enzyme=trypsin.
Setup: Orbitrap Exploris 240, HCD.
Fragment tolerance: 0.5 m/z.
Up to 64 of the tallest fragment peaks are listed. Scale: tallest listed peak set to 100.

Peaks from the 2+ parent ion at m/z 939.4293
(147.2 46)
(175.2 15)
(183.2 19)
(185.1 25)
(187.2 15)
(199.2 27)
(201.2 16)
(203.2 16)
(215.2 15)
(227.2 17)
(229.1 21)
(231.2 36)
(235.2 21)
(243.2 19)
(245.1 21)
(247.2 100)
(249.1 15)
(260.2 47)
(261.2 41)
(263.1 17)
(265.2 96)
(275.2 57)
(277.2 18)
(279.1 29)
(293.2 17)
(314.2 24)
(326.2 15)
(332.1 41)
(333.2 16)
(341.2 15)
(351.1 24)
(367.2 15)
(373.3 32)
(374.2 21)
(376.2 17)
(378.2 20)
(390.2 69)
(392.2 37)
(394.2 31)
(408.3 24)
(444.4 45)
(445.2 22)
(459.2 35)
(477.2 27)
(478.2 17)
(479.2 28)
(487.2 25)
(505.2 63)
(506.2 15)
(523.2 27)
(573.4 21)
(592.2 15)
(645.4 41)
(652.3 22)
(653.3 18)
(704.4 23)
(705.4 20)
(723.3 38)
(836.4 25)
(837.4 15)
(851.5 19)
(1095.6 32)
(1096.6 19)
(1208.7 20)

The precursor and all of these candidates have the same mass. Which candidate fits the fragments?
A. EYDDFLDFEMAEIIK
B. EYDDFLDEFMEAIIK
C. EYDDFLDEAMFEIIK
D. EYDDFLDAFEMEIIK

(B)
b and y ion matches: 10 for A, 12 for B, 9 for C and 8 for D.

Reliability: 99%
Ions assigned:
| m/z | ion |
|---|---|
| 147.2 | y1 |
| 260.2 | y2 |
| 265.2 | a2 |
| 275.2 | b2-H2O |
| 293.2 | b2 |
| 373.3 | y3 |
| 390.2 | b3-H2O |
| 408.3 | b3 |
| 444.4 | y4 |
| 505.2 | b4-H2O |
| 506.2 | b4-H2O isotope |
| 523.2 | b4 |
| 573.4 | y5 |
| 652.3 | b5-H2O |
| 704.4 | y6 |
| 851.5 | y7 |
| 1095.6 | y9 |
| 1096.6 | y9 isotope |
| 1208.7 | y10 |